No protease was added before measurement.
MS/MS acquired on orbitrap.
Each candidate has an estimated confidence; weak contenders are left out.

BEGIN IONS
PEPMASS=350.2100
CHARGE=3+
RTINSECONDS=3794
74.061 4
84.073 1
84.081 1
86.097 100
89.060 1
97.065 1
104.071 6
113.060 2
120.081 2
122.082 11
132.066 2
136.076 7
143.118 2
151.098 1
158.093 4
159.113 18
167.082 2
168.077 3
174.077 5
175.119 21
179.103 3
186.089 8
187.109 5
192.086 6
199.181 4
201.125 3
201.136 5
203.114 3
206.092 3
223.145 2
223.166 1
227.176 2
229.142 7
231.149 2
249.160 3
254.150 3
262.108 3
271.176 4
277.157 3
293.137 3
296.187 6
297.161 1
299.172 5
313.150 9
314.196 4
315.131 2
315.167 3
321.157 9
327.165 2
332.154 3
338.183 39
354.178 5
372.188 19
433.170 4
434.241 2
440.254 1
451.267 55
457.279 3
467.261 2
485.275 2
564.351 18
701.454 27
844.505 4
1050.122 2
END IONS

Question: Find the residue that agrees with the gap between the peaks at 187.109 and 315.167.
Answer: For a gap of 128.058, the match is glutamine (Q), with residue mass 128.059.

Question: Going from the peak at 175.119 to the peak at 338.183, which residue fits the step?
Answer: Gap: 163.064 | Match: tyrosine (Y) | Residue mass: 163.063

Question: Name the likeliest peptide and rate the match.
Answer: SVQGIIIYR - 0.99

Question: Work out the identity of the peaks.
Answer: Imm-L/I 86.097, Imm-Y 136.076, y1-NH3 158.093, a2 159.113, y1 175.119, internal QG 186.089, b2 187.109, internal II-CO 199.181, internal II 227.176, internal IY-CO 249.160, internal IY 277.157, internal QGI 299.172, b3 315.167, y2-NH3 321.157, y2 338.183, b4-H2O 354.178, b4 372.188, y3-NH3 434.241, y3 451.267, a5 457.279, b5-H2O 467.261, b5 485.275, y4 564.351

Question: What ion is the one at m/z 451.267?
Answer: What appears at m/z 451.267 is y3, namely the last 3 residues (IYR), charge 1+.

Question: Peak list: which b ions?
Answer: b2, b3, b4 and b5.